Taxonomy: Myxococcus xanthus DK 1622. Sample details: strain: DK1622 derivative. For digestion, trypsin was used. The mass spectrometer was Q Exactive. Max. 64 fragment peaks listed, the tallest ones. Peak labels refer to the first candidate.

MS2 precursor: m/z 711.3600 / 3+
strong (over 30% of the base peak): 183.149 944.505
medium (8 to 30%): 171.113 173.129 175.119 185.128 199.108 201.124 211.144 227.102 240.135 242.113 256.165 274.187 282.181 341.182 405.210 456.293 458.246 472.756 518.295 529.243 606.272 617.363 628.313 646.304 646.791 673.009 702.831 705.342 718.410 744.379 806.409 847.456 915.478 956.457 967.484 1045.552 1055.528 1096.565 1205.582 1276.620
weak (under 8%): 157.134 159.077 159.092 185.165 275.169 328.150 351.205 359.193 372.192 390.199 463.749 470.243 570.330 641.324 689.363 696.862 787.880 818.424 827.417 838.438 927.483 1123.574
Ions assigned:
int. IA-CO	157.134
int. TG	159.077
int. TP-CO	171.113
a2	173.129
y1	175.119
int. PI-CO	183.149
int. IA	185.128
int. TP	199.108
b2	201.124
int. PI	211.144
int. PE	227.102
b3-H2O	240.135
int. PIA	282.181
int. TPE	328.150
b4-H2O	341.182
b4	359.193
y3	405.210
y8-H2O^2	463.749
y8^2	472.756
y4	518.295
y5	617.363
b7-H2O	628.313
y6	718.410
y7	847.456
y8	944.505
y9	1045.552
y10	1205.582
y11	1276.620
Likeliest peptide: VTGTVGMPIAC(cam)TPETVITER
Match confidence: 0.99
Modifications: carbamidomethylation on C11 | Elemental formula: C90H154N24O31S2 | Theoretical neutral mass: 2131.0653 Da | Error: -3.4 ppm | Share of listed intensity explained: 58% | Bond coverage: 12 of 19 | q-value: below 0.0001 | From protein: Uncharacterized protein (MXAN_4641, Q1D3G6) | Organism: Myxococcus xanthus | Neutral mass: 2131.058 Da